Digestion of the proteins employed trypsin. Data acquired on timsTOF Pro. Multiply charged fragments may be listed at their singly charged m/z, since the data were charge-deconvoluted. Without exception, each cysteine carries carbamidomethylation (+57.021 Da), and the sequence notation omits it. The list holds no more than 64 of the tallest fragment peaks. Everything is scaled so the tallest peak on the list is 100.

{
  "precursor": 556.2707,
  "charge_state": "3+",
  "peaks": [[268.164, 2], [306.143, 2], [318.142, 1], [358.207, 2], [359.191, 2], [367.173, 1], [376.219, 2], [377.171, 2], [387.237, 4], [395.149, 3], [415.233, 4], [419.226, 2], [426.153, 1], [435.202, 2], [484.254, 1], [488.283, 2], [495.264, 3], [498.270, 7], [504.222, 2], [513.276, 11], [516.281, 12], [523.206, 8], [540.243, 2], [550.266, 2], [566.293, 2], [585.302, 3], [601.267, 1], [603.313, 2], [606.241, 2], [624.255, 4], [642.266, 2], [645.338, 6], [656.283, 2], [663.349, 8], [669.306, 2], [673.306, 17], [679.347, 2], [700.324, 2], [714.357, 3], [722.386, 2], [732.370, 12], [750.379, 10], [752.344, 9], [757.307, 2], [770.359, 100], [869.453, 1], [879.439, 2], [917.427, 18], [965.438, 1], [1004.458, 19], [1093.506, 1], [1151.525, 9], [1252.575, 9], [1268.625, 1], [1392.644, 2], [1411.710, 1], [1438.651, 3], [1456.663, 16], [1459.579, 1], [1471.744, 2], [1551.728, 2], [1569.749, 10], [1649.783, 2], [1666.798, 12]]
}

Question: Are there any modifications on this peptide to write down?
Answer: No, none to report.

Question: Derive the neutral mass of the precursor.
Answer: By the relation M = (m/z − 1.00728) × 3, M is 1665.790 Da.

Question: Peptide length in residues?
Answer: Residue count: 14.

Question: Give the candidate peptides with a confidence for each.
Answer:
  PLGFTFSFPCHQTK - firm, 99%

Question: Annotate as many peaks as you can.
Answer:
b3 268.164
int GFT 306.143
y3-H2O 358.207
y3-NH3 359.191
int HQT 367.173
y3 376.219
y6-NH3^2 377.171
a4 387.237
int PCH 395.149
b4 415.233
int LGFT 419.226
int CHQ 426.153
a5 488.283
y4-H2O 495.264
b5-H2O 498.270
y4 513.276
b5 516.281
int PCHQ 523.206
prec-H2O^3 550.266
int PCHQT 624.255
b6-H2O 645.338
y5-NH3 656.283
b6 663.349
y5 673.306
y11^2 700.324
a7 722.386
b7-H2O 732.370
b7 750.379
y6-H2O 752.344
y6 770.359
b8-H2O 879.439
y7 917.427
y8 1004.458
y9 1151.525
y10 1252.575
y12-H2O 1438.651
y12 1456.663
y13-H2O 1551.728
y13 1569.749
prec 1666.798

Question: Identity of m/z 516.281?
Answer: m/z 516.281, ion b5, the first 5 residues (PLGFT), charge 1+.

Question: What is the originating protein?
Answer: Hexokinase-2 (Hk2, O08528), residues 149 to 162.

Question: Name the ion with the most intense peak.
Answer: m/z 770.359 represents y6, namely the last 6 residues (PCHQTK), charge 1+.